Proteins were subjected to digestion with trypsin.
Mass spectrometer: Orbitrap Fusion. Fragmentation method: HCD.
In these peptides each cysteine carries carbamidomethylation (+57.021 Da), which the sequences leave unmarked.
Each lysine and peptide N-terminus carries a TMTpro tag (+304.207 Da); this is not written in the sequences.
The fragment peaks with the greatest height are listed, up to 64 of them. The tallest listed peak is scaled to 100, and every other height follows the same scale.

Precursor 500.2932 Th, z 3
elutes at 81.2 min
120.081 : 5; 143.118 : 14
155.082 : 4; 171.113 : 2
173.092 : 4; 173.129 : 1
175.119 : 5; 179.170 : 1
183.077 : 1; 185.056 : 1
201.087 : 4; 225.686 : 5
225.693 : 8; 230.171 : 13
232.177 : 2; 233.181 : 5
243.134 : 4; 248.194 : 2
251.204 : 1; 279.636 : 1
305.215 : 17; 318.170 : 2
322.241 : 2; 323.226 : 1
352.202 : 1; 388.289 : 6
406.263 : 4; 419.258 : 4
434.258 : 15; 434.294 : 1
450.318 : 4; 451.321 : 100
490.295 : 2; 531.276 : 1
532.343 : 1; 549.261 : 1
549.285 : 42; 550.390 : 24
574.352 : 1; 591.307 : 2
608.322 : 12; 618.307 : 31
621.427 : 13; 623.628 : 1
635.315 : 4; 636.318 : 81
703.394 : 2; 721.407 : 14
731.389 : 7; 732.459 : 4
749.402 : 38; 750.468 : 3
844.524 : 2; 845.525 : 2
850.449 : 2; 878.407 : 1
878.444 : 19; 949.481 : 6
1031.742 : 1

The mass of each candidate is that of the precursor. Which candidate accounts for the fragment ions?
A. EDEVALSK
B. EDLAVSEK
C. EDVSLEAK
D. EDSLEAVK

D

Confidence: confident
What each peak is: 143.118 is int AV-CO, 171.113 is int AV, 173.092 is int EA-CO, 183.077 is int EA-H2O, 201.087 is int EA, 243.134 is int LE, 305.215 is intact tag, 406.263 is a1, 434.258 is b1, 434.294 is y1-NH3, 451.321 is y1, 531.276 is b2-H2O, 549.285 is b2, 550.390 is y2, 608.322 is a3, 618.307 is b3-H2O, 621.427 is y3, 636.318 is b3, 721.407 is a4, 731.389 is b4-H2O, 732.459 is y4-H2O, 749.402 is b4, 750.468 is y4, 850.449 is a5, 878.444 is b5, 949.481 is b6